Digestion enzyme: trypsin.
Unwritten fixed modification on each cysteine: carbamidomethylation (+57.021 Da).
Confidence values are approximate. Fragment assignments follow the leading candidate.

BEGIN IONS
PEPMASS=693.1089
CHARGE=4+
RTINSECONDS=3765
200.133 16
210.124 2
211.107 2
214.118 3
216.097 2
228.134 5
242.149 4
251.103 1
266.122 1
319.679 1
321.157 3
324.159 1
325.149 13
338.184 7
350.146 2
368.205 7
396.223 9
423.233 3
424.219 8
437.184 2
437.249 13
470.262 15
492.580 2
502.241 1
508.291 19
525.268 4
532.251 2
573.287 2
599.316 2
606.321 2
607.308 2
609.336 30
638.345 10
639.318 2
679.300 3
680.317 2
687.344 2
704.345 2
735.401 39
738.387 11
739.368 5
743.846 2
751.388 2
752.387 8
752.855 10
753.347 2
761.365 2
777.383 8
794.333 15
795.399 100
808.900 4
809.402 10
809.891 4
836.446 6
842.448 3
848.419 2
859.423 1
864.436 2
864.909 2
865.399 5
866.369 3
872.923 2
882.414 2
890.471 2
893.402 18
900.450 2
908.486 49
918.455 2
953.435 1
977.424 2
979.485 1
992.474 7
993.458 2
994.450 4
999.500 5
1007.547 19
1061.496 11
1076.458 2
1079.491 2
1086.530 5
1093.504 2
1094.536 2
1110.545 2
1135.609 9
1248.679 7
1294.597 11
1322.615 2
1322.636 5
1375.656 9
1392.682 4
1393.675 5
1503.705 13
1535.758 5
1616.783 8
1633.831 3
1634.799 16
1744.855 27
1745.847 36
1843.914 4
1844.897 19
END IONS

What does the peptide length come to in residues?
Residues: 24.

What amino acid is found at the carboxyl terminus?
R, that is, arginine.

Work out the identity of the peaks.
795.399 (y7) | 908.486 (y8) | 1745.847 (b15-NH3) | 609.336 (y5) | 1744.855 (b15-H2O) | 1844.897 (b16-NH3) | 1007.547 (y9) | 508.291 (y4) | 1634.799 (b14) | 437.249 (y3) | 1503.705 (b13-H2O) | 325.149 (b3-NH3) | 738.387 (y6) | 809.402 (b14-NH3^2) | 752.855 (b13-NH3^2) | 1375.656 (b12-H2O) | 1135.609 (y10) | 1616.783 (b14-H2O) | 777.383 (y7-H2O) | 752.387 (b7-NH3) | 424.219 (b4-NH3) | 992.474 (y17-NH3^2) | 338.184 (y2) | 1248.679 (y11) | 228.134 (b2) | 1393.675 (b12) | 1843.914 (b16-H2O) | 525.268 (b5-NH3) | 242.149 (int(QL)) | 808.900 (b14-H2O^2) | 214.118 (int(VN)) | 321.157 (y2-NH3) | 423.233 (b4-H2O) | 210.124 (b2-H2O) | 890.471 (y8-H2O) | 872.923 (b15-H2O^2) | 1110.545 (b10-NH3) | 639.318 (b6-NH3) | 761.365 (b13^2) | 211.107 (b2-NH3) | 216.097 (int(TN)) | 979.485 (b17-NH3^2)

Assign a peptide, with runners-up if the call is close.
QVNVTNLKDDEHQLQVLGETAVYR, probability 99%

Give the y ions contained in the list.
y2, y3, y4, y5, y6, y7, y8, y9, y10 and y11.

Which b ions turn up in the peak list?
b2, b12, b13 and b14.

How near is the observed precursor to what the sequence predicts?
A theoretical m/z of 693.1096 puts the error at -1.0 ppm.